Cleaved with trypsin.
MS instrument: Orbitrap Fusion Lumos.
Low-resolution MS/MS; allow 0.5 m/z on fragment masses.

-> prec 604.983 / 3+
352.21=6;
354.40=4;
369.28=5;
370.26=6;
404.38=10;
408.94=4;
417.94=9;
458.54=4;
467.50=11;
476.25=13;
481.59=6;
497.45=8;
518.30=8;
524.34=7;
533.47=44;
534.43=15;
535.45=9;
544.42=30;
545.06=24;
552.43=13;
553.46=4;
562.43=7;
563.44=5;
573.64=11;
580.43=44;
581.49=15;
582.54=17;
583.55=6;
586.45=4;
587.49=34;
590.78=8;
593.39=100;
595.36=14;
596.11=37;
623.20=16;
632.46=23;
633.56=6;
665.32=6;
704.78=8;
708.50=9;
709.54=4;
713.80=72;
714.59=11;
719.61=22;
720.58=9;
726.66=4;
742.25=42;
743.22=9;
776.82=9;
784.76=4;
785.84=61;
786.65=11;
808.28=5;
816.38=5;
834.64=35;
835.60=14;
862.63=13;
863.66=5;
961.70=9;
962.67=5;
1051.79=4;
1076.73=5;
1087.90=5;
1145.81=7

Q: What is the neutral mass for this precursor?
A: It comes to 1811.927 Da, via (m/z − 1.00728) × 3.

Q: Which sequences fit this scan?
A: ENSGPLKPGVDSVEGTVK
ID confidence: 99%
Competing matches: none found

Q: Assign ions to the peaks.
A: y4+ (404.38); y5+ (533.47); y6+ (632.46); y7+ (719.61); y8+ (834.64); y8++ (417.94); y9++ (467.50); y11+ (1087.90); y11++ (544.42); y13++ (665.32); y14++ (713.80); y14+++ (476.25); y15++ (742.25); y16++ (785.84); b7+ (726.66); b16++ (784.76); b4-H2O+ (370.26); b6-H2O+ (580.43); b7-H2O+ (708.50); b9-H2O+ (862.63); b10-H2O+ (961.70); b11-H2O+ (1076.73); b12-H2O++ (582.54); y5+ 13C (534.43); b6-H2O+ 13C (581.49); y6+ 13C (633.56); y7+ 13C (720.58); y8+ 13C (835.60); b9-H2O+ 13C (863.66)

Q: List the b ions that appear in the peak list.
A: b7 and b16.

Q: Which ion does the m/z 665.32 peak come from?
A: Peak at m/z 665.32, assigned y13++: the last 13 residues (LKPGVDSVEGTVK), charge 2+.

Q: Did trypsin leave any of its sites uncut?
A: No.